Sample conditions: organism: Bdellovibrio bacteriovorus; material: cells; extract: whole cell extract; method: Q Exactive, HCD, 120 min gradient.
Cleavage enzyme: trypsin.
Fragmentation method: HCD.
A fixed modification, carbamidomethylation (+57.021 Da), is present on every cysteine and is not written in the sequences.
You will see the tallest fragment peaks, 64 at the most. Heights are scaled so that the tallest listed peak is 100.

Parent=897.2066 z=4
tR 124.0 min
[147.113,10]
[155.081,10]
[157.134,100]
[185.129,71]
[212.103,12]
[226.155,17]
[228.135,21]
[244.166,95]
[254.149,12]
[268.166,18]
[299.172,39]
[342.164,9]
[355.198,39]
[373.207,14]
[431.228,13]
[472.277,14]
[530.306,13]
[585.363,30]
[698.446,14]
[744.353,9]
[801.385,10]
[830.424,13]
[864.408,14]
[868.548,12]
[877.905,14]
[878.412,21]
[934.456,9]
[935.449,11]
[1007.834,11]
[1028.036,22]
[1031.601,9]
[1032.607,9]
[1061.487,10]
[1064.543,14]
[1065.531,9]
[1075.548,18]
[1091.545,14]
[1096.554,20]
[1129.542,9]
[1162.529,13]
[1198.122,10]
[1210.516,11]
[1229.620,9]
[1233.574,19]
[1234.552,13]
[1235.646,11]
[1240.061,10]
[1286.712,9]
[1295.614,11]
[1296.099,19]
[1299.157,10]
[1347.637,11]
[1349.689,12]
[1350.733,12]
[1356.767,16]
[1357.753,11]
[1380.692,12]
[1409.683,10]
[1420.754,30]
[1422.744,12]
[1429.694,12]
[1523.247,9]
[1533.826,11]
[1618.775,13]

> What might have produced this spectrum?
ALNPGLYVYHCATAPVGMHIANGM[Oxidation]YGLILVEPK
Confidence: high, 95%
Also possible: -

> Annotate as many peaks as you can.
{"157.134": "a2", "244.166": "y2", "185.129": "b2", "355.198": "y3-H2O", "299.172": "b3", "585.363": "y5", "1420.754": "y13", "1028.036": "y19++", "228.135": "int LN", "1096.554": "y30+++", "268.166": "int PGL", "226.155": "y2-H2O", "373.207": "y3", "698.446": "y6", "472.277": "y4", "431.228": "int PGLY", "868.548": "y8", "254.149": "int PVG", "212.103": "int NP", "1533.826": "y14", "147.113": "y1", "155.081": "int PG", "1229.620": "y23++"}

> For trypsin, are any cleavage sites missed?
There are none.

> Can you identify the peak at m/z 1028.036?
Assignment for m/z 1028.036: y19++, i.e. the last 19 residues (PVGMHIANGMYGLILVEPK), charge 2+.

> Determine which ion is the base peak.
The ion observed at m/z 157.134 is a2. It represents the first 2 residues (AL), charge 1+, minus CO.

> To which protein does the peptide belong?
Copper-containing nitrite reductase (B9G79_06270, A0A1Z3N6X4, Bdellovibrio bacteriovorus), residues 140 to 172 (shared; other genes: 2).